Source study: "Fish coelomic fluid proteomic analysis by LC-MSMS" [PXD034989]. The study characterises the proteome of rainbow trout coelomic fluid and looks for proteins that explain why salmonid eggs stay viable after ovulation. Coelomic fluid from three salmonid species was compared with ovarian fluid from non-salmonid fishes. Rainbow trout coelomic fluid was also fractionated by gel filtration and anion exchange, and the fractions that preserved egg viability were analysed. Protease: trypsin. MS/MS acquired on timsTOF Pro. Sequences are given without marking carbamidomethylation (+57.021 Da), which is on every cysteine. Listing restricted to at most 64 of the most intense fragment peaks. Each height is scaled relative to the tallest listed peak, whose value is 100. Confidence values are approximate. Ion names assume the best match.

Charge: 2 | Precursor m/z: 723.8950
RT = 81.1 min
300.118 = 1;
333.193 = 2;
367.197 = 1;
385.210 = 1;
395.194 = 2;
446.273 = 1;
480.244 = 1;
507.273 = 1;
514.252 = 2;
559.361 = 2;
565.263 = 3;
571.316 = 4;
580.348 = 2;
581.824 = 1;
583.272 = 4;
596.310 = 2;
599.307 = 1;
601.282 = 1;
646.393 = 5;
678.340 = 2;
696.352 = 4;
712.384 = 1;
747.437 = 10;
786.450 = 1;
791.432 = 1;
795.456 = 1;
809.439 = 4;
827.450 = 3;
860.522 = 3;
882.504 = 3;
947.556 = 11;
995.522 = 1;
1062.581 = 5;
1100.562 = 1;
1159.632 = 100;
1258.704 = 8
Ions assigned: 333.193 (y2), 446.273 (y3), 559.361 (y4), 646.393 (y5), 747.437 (y6), 860.522 (y7), 947.556 (y8), 1062.581 (y9), 1159.632 (y10), 1258.704 (y11), 385.210 (b4), 571.316 (y10-18(2+)), 367.197 (b4-18), 300.118 (PDS internal), 514.252 (PDSIT internal), 601.282 (PDSITS internal)
Likeliest peptide: STVPDSITSILWK
ID confidence: confident, 99%
Formula: C66H107N15O21
Calculated mass: 1445.7766 Da
Bond coverage: 10 of 12
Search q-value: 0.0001
Neutral mass: 1445.775 Da